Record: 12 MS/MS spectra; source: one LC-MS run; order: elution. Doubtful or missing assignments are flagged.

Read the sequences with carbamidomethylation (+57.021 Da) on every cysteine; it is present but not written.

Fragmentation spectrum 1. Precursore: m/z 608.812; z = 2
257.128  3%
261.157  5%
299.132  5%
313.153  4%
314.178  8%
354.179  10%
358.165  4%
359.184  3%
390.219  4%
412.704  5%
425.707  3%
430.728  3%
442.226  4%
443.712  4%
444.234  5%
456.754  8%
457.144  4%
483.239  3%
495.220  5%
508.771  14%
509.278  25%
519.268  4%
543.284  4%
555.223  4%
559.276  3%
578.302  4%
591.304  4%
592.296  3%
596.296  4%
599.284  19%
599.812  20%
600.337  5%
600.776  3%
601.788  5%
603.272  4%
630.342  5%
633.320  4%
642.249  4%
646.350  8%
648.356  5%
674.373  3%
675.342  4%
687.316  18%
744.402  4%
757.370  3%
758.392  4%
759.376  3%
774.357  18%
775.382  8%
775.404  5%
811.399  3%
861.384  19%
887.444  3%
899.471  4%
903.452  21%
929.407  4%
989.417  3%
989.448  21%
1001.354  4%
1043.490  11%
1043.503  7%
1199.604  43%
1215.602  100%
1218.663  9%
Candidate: EALQEKEQNK
ID confidence: more likely than not
Competing matches: -
Measured neutral mass: 1215.609 Da
Annotation: 903.452: y7, 599.812: prec-H2O^2, 508.771: y8^2, 646.350: y5, 775.404: y6, 261.157: y2, 443.712: y7-NH3^2, 442.226: b4, 757.370: y6-H2O, 811.399: b7-NH3

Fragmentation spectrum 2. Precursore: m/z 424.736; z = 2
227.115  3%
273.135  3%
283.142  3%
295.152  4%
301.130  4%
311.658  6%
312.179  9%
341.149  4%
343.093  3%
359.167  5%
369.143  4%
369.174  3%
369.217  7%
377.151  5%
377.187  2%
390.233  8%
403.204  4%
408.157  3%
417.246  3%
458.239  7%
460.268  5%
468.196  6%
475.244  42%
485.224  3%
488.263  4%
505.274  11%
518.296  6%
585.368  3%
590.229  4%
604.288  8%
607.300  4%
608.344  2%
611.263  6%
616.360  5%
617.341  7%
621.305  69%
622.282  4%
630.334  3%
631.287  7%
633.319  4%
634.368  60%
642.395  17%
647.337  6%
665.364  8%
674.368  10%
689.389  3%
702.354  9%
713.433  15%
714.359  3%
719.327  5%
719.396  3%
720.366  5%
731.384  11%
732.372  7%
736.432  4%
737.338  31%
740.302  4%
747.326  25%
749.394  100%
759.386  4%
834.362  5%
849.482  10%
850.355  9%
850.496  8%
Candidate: VDSRPFK
ID confidence: more likely than not
Competing matches: -
Measured neutral mass: 847.457 Da
Annotation: 749.394: y6, 634.368: y5, 731.384: y6-H2O, 702.354: b6, 617.341: y5-NH3, 732.372: y6-NH3, 458.239: b4, 616.360: y5-H2O, 359.167: int(DSR), 488.263: int(SRPF)

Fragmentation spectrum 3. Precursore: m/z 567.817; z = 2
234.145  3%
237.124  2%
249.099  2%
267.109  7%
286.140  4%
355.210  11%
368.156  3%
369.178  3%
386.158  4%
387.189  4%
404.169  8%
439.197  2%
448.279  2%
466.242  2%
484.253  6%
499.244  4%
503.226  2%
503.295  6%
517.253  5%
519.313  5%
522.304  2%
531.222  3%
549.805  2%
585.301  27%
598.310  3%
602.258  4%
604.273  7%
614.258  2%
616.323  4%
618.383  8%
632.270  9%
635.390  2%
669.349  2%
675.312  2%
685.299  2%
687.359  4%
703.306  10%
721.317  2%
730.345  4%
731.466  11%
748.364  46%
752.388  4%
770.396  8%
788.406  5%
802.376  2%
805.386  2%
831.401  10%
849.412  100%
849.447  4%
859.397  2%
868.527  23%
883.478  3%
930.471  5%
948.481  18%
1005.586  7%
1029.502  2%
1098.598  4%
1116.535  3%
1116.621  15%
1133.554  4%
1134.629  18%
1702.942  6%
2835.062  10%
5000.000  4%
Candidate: HEHISGILTK
ID confidence: highly likely
Competing matches: -
Mods: none
Measured neutral mass: 1133.619 Da
Annotation: 868.527: y8, 1134.629: prec, 731.466: y7, 618.383: y6, 404.169: b3, 267.109: b2, 517.253: b4, 386.158: b3-H2O, 499.244: b4-H2O, 249.099: b2-H2O

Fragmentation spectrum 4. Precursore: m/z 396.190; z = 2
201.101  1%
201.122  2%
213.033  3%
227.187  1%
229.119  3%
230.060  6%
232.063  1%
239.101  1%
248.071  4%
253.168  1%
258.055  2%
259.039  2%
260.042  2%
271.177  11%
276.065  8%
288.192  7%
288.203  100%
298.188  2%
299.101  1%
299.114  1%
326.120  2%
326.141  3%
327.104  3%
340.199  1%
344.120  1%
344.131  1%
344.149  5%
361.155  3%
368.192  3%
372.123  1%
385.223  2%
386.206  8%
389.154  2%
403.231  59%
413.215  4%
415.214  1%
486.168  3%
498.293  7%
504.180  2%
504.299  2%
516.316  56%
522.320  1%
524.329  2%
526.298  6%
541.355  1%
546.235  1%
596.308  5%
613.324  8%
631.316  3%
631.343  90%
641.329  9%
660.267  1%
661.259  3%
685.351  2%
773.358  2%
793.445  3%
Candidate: CDLAGQK
ID confidence: less likely
Competing matches: -
Measured neutral mass: 790.365 Da
Annotation: 631.343: y6, 403.231: y4, 516.316: y5, 276.065: b2, 386.206: y4-NH3, 248.071: a2, 229.119: int(DL), 361.155: a3, 201.122: int(DL-CO), 385.223: y4-H2O, 258.055: b2-H2O, 389.154: b3

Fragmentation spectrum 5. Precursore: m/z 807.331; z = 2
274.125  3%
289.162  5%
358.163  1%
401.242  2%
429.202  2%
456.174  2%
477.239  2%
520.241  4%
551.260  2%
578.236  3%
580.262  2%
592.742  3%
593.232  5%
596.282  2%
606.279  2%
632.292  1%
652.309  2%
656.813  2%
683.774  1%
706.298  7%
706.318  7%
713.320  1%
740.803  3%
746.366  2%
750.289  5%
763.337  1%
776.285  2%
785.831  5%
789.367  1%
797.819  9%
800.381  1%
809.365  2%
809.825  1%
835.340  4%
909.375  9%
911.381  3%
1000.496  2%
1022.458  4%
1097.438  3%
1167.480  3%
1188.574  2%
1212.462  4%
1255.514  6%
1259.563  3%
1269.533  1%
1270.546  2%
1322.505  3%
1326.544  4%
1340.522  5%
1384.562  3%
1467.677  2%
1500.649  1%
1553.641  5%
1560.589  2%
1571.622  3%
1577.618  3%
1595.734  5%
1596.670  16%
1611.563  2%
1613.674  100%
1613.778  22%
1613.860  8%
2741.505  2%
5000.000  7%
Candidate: LCQFDDEQDQCR
ID confidence: more likely than not
Competing matches: -
Measured neutral mass: 1612.647 Da
Annotation: 706.298: y5, 1340.522: y10, 1212.462: y9, 835.340: y6, 1322.505: y10-H2O, 578.236: y4, 274.125: b2

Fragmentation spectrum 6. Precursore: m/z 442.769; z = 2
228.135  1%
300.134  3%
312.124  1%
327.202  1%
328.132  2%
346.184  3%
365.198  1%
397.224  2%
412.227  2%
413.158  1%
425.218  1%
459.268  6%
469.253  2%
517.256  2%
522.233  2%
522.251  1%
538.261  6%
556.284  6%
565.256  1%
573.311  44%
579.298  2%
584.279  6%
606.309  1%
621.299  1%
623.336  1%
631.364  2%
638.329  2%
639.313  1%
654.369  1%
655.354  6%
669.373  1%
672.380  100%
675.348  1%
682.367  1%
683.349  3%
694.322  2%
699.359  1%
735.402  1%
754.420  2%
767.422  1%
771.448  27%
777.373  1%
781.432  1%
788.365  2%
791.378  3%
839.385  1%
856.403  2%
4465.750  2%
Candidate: IVVNLNGR
ID confidence: almost certain
Competing matches: -
Mods: none
Measured neutral mass: 883.523 Da
Annotation: 672.380: y6, 573.311: y5, 771.448: y7, 655.354: y6-NH3, 459.268: y4, 556.284: y5-NH3, 346.184: y3, 754.420: y7-NH3, 228.135: int(NL), 327.202: int(VNL)

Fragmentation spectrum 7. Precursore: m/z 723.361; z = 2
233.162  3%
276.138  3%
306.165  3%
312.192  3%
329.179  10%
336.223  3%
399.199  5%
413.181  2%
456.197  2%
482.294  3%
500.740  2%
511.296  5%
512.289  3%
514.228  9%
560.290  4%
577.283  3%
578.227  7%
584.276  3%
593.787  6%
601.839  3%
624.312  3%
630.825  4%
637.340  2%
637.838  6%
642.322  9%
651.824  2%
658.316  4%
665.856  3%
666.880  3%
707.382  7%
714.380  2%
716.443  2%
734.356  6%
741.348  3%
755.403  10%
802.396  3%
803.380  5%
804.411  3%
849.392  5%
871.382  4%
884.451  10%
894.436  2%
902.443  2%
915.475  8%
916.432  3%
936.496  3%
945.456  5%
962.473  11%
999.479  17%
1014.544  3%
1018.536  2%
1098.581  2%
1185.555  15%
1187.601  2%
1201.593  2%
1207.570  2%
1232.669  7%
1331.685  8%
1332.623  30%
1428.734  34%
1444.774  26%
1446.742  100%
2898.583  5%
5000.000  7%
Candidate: IFWDELKDHDK
ID confidence: almost certain
Competing matches: -
Mods: none
Measured neutral mass: 1444.707 Da
Annotation: 1332.623: y10, 999.479: y8, 1185.555: y9, 755.403: y6, 884.451: y7, 642.322: y5, 514.228: y4, 915.475: b7-NH3, 578.227: int(FWDE), 399.199: y3, 584.276: b9-NH3^2, 624.312: y5-H2O, 233.162: a2

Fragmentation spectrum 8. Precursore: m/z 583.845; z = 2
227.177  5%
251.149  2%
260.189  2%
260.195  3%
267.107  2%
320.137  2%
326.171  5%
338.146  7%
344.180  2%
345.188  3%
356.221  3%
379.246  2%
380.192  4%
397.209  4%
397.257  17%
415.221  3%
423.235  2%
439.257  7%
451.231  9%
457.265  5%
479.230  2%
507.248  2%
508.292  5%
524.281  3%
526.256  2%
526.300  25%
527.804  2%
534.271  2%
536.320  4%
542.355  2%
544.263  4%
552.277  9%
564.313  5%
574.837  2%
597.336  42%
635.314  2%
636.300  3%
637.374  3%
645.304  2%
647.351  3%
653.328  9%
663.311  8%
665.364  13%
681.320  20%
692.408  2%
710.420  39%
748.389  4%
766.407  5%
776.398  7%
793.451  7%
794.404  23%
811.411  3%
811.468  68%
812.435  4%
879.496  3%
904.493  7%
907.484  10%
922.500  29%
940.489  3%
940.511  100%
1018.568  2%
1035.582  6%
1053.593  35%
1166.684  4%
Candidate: LLETANKHLK
ID confidence: more likely than not
Competing matches: -
Measured neutral mass: 1165.675 Da
Annotation: 940.511: y8, 811.468: y7, 710.420: y6, 1053.593: y9, 922.500: y8-H2O, 397.257: y3, 907.484: b8, 793.451: y7-H2O, 439.257: b4-H2O, 1035.582: y9-H2O, 326.171: int(LET-H2O), 457.265: b4, 227.177: b2, 1166.684: prec, 879.496: a8, 356.221: b3, 260.195: y2, 344.180: int(LET), 574.837: prec-H2O^2, 251.149: int(HL)

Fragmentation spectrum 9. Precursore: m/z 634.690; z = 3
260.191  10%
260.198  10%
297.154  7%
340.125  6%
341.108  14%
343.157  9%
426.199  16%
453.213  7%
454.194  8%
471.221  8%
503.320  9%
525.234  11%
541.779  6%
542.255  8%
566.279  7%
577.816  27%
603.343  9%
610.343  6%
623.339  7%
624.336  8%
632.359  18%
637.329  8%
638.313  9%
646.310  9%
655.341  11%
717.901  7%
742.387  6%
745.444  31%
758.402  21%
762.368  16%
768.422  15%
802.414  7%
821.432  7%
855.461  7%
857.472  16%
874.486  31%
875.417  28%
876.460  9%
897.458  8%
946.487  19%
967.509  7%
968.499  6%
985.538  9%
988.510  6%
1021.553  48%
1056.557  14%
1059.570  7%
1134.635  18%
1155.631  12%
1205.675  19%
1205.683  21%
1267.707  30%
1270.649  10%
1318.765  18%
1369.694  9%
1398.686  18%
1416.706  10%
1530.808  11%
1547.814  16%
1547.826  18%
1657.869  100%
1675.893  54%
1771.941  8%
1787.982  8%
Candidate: DNLIQLAKQTQQNFIK
ID confidence: about even
Competing matches: -
Measured neutral mass: 1901.048 Da
Annotation: 1205.675: y10, 1134.635: y9, 1318.765: y11, 768.422: b7, 260.198: y2, 603.343: y10^2, 343.157: b3, 988.510: y8-H2O

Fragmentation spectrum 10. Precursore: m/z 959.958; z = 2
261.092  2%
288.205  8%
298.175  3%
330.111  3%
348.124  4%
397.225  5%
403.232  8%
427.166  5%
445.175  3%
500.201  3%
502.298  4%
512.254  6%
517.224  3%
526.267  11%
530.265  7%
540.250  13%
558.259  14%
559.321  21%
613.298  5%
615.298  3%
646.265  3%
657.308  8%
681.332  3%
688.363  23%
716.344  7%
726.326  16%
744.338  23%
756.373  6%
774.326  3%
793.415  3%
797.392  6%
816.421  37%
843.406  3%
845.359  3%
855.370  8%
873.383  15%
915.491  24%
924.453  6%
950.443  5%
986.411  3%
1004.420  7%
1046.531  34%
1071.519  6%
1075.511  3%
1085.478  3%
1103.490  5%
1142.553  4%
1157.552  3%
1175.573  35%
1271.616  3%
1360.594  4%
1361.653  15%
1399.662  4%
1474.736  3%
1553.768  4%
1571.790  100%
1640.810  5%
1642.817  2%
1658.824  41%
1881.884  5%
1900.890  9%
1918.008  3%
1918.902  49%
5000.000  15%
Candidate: EMSPLWEMLQEGIDLK
ID confidence: highly likely
Competing matches: -
Mods: none
Measured neutral mass: 1917.901 Da
Annotation: 1571.790: y13, 1658.824: y14, 744.338: b6, 726.326: b6-H2O, 1361.653: y11, 873.383: b7, 558.259: b5, 540.250: b5-H2O, 526.267: int(PLWE), 855.370: b7-H2O, 657.308: int(PLWEM), 1004.420: b8, 530.265: a5, 716.344: a6, 1640.810: y14-H2O, 397.225: int(PLW), 427.166: b4-H2O, 348.124: b3, 330.111: b3-H2O, 1474.736: y12, 445.175: b4, 681.332: y11^2, 986.411: b8-H2O, 298.175: int(SPL), 261.092: b2

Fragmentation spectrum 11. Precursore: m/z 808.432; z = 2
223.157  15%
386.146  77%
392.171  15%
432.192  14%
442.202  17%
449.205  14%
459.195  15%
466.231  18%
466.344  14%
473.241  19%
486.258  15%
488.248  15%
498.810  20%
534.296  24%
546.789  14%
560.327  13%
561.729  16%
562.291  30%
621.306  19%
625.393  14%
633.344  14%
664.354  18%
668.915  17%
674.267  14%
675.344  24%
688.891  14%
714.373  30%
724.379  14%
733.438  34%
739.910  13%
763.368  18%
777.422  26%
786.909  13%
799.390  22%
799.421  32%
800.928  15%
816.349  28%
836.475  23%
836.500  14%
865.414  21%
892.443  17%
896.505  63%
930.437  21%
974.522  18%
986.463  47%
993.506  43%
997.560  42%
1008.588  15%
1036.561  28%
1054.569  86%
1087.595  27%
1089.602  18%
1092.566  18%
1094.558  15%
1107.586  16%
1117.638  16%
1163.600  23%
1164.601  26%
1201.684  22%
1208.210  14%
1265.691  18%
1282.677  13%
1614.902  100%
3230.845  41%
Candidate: GLYDLGTYFAQLVR
ID confidence: highly likely
Competing matches: -
Mods: none
Measured neutral mass: 1614.849 Da
Annotation: 1054.569: y9, 896.505: y7, 997.560: y8, 733.438: y6, 799.421: prec-H2O^2, 714.373: y12-H2O^2, 562.291: b5, 1036.561: y9-H2O, 534.296: a5, 865.414: b8-H2O, 633.344: y11-NH3^2, 449.205: b4, 1282.677: y11

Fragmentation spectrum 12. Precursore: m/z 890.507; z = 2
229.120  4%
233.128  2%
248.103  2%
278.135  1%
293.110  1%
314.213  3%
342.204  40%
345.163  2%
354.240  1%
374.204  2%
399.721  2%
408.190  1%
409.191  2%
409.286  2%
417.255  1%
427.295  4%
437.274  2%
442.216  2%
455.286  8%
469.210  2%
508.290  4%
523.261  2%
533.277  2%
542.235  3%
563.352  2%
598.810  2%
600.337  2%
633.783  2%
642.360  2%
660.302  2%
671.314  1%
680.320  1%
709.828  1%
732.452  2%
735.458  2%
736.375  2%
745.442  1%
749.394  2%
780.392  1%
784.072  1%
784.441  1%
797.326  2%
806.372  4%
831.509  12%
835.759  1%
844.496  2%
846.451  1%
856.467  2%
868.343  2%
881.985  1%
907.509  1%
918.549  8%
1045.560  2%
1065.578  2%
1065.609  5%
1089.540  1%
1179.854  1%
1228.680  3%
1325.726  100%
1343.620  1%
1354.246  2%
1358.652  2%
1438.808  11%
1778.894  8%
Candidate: EVLIPYFSPLISFVR
ID confidence: almost certain
Competing matches: -
Mods: none
Measured neutral mass: 1778.999 Da
Annotation: 1325.726: y11, 342.204: b3, 831.509: y7, 1438.808: y12, 455.286: b4, 918.549: y8, 1065.609: y9, 427.295: a4, 229.120: b2, 508.290: y4, 1228.680: y10, 314.213: a3, 437.274: b4-H2O, 881.985: prec-NH3^2, 408.190: int(PYF)

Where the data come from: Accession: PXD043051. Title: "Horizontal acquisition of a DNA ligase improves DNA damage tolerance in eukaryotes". The sample was taken from Adineta vaga. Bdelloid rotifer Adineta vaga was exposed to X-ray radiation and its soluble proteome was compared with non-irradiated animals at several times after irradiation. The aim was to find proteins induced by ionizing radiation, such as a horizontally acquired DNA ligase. Conditions of this sample: material: whole animal soluble protein extract. Protease: trypsin. The experiment used timsTOF Pro as its mass spectrometer.